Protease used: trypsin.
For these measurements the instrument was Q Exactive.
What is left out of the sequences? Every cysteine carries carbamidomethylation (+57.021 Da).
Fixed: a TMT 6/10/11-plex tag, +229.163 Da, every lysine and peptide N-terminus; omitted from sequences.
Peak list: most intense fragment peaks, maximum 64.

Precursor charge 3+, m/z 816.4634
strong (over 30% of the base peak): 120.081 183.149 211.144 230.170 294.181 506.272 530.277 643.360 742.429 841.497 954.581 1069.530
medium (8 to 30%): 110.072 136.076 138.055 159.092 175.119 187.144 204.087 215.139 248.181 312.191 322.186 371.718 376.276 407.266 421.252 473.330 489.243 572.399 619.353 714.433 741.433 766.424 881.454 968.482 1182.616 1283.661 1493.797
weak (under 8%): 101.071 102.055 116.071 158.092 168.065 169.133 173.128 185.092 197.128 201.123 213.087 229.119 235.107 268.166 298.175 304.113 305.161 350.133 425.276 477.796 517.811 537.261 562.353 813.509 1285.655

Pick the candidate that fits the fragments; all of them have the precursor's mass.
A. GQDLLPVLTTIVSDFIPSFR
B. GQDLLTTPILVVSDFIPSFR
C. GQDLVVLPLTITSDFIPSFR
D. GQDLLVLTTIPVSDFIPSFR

Selected: C, GQDLVVLPLTITSDFIPSFR.

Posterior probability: 0.99
Peak assignments:
imm Q 101.07
imm F 120.08
y1-17 158.09
y1 175.12
int(LP-28) 183.15
int(PS) 185.09
int(LT-28) 187.14
int(LT-18) 197.13
int(DL-28) 201.12
int(LP) 211.14
int(LT) 215.14
int(DL) 229.12
tag ion 230.17
int(SF) 235.11
int(PLT-18) 294.18
int(IPS) 298.18
int(TSD) 304.11
y2-17 305.16
int(PLT) 312.19
y2 322.19
int(SDF) 350.13
int(LPLT) 425.28
y4-17 489.24
y4 506.27
b3 530.28
y5 619.35
b4 643.36
a5 714.43
b5 742.43
y6 766.42
b6 841.50
y7 881.45
b7 954.58
y8 968.48
y9 1069.53
y10 1182.62
y11 1283.66
y13 1493.80